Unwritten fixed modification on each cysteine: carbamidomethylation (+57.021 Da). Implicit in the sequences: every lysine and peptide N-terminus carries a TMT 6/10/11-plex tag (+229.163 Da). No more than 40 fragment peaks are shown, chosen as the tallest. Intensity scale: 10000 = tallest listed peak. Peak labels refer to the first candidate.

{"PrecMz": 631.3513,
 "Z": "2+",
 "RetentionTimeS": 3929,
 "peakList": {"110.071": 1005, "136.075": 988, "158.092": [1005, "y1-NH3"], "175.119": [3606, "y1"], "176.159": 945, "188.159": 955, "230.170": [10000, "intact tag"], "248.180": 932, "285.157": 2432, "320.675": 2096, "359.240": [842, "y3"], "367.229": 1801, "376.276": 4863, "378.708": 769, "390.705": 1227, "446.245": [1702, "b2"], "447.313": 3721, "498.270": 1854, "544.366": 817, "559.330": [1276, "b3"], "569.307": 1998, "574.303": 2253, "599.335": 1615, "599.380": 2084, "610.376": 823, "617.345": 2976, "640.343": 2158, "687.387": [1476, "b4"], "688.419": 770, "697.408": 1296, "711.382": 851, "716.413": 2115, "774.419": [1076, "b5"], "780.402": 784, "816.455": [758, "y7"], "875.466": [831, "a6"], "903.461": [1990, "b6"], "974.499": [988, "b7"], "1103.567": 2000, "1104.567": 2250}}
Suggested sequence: SEIQSEALR (99%)
Calculated mass: 1260.6877 Da | Matched intensity: 35% | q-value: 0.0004 | Order not fixed by the main ion series: S1-E2

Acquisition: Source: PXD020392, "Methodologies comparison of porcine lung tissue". The sample derives from Sus scrofa domesticus. Sample conditions: material: lung tissue; tmt mix: control and hydrogen sulfide inhalation lung samples; fraction: fraction 4. The digestion used trypsin. The spectra come from Orbitrap Fusion Lumos, and fragmentation was by HCD.